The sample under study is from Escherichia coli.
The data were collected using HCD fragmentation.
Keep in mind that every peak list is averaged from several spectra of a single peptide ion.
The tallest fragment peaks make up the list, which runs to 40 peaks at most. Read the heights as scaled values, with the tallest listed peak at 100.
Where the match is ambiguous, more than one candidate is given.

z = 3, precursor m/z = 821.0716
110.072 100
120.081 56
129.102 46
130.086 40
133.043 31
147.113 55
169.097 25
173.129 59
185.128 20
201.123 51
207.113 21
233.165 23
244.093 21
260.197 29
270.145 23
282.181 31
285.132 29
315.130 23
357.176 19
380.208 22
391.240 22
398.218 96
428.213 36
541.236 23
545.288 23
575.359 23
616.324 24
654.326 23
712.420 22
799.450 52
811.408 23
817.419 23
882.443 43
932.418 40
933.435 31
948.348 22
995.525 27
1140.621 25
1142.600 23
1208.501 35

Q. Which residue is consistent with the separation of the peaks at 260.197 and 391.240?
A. The peaks are 131.043 apart, matching methionine (M) with residue mass 131.040.

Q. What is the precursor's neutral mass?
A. The expression (m/z − 1.00728) × 3 evaluates to 2460.193 Da.

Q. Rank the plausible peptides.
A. FIHFAC[+57.0215]TSEDINNLSHALMLK [99%]

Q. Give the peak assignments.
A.
- immonium H, 110.072
- b3, 398.218
- int LS-CO, 173.129
- immonium F, 120.081
- y1, 147.113
- y7, 799.450
- int LS, 201.123
- y1-H2O, 129.102
- y1-NH3, 130.086
- b10, 1208.501
- immonium C(cam), 133.043
- y2, 260.197
- int HF, 285.132
- y10, 1140.621
- b5, 616.324
- b4, 545.288
- a2, 233.165
- y5, 575.359
- b3-H2O, 380.208
- y3, 391.240
- y6, 712.420
- int AL, 185.128

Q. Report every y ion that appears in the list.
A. y1, y2, y3, y5, y6, y7 and y10.

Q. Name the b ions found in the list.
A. b3, b4, b5 and b10.

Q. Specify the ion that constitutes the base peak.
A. It is immonium H at m/z 110.072: the immonium ion of histidine.